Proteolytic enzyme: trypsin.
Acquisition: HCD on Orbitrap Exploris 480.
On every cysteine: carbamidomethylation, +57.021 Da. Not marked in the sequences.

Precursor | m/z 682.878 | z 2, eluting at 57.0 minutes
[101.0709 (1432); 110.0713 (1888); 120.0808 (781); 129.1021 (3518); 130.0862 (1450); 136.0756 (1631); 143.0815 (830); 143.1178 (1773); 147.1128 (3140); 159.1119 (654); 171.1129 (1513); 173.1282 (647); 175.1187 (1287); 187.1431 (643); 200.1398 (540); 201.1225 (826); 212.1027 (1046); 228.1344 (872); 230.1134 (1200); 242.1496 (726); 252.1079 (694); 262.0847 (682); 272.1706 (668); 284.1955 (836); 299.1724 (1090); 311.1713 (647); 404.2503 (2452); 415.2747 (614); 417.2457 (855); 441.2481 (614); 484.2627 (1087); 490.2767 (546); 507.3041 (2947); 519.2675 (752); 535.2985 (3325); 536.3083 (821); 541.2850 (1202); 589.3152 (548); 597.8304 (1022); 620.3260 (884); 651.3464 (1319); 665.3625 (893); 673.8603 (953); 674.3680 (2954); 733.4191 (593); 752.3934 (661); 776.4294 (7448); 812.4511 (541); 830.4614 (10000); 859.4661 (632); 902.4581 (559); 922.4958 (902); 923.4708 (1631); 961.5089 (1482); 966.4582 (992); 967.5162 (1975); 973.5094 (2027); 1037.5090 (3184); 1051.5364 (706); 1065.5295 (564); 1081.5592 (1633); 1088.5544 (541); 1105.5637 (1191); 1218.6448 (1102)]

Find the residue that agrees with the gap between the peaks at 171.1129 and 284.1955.
The separation is 113.0826, consistent with leucine or isoleucine (L/I) at residue mass 113.0841.

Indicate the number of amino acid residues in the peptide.
Residue count: 13.

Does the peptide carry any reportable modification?
No.

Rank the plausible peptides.
GLLNHPLTDSGLK
Estimated confidence: 99%

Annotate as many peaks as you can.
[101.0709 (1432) unassigned; 110.0713 (1888) imm H; 120.0808 (781) unassigned; 129.1021 (3518) y1-H2O; 130.0862 (1450) y1-NH3; 136.0756 (1631) unassigned; 143.0815 (830) unassigned; 143.1178 (1773) a2; 147.1128 (3140) y1; 159.1119 (654) unassigned; 171.1129 (1513) b2; 173.1282 (647) unassigned; 175.1187 (1287) unassigned; 187.1431 (643) unassigned; 200.1398 (540) int LN-CO; 201.1225 (826) unassigned; 212.1027 (1046) unassigned; 228.1344 (872) int LN; 230.1134 (1200) unassigned; 242.1496 (726) unassigned; 252.1079 (694) int NH; 262.0847 (682) unassigned; 272.1706 (668) unassigned; 284.1955 (836) b3; 299.1724 (1090) unassigned; 311.1713 (647) unassigned; 404.2503 (2452) y4; 415.2747 (614) unassigned; 417.2457 (855) unassigned; 441.2481 (614) unassigned; 484.2627 (1087) y9++; 490.2767 (546) unassigned; 507.3041 (2947) a5; 519.2675 (752) unassigned; 535.2985 (3325) b5; 536.3083 (821) unassigned; 541.2850 (1202) y10++; 589.3152 (548) y11-NH3++; 597.8304 (1022) y11++; 620.3260 (884) y6; 651.3464 (1319) unassigned; 665.3625 (893) unassigned; 673.8603 (953) unassigned; 674.3680 (2954) parent-NH3++; 733.4191 (593) unassigned; 752.3934 (661) unassigned; 776.4294 (7448) unassigned; 812.4511 (541) y8-H2O; 830.4614 (10000) y8; 859.4661 (632) unassigned; 902.4581 (559) unassigned; 922.4958 (902) unassigned; 923.4708 (1631) unassigned; 961.5089 (1482) b9; 966.4582 (992) unassigned; 967.5162 (1975) y9; 973.5094 (2027) unassigned; 1037.5090 (3184) unassigned; 1051.5364 (706) unassigned; 1065.5295 (564) unassigned; 1081.5592 (1633) y10; 1088.5544 (541) unassigned; 1105.5637 (1191) b11; 1218.6448 (1102) b12]
Another precursor seems to contribute: AASVNM(+15.99)PYVIER/2 at m/z 683.34, with b2 143.0815, y1 175.1187, b3 230.1134, y3 417.2457, y6 776.4294, y7 923.4708, y8 1037.5090